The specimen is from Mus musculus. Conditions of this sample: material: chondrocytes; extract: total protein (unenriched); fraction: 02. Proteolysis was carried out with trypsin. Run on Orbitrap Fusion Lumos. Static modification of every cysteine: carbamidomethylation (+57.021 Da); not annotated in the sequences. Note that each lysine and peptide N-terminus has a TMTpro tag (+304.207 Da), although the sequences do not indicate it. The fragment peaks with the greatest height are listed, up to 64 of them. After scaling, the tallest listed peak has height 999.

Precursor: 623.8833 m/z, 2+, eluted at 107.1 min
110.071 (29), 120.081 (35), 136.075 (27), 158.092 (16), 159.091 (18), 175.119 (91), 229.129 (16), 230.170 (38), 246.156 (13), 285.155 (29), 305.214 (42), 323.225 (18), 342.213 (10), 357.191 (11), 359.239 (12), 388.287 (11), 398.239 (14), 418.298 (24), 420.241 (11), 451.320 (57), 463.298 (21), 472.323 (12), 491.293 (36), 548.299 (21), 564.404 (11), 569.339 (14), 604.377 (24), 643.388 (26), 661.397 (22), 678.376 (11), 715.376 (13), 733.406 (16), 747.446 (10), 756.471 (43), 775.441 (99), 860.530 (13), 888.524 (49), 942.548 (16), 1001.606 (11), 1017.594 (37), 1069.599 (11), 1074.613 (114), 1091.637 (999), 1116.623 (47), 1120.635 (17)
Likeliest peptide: WLGNLLAR
Estimated confidence: firm, 99%
Could also be: none in contention
Modified residues: only the fixed ones | Theoretical neutral mass: 1245.7518 Da | Intensity explained: 29% | Bonds covered: 7 of 7 | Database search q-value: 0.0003 | Source protein: Pre-mRNA-processing-splicing factor 8 (Prpf8, Q99PV0) | Organism: Mus musculus
Peak assignments:
175.119  y1 +R
246.156  y2 +A
359.239  y3 +L
472.323  y4 +L
643.388  y6 +GN
756.471  y7 +L
491.293  b1 +W
604.377  b2 +L
661.397  b3 +G
775.441  b4 +N
888.524  b5 +L
1001.606  b6 +L
158.092  y1-NH3
229.129  y2-NH3
342.213  y3-NH3
569.339  y5-NH3
463.298  a1
747.446  a4
860.530  a5
285.155  internal LGN
398.239  internal LGNL
159.091  imm W
305.214  cleaved tag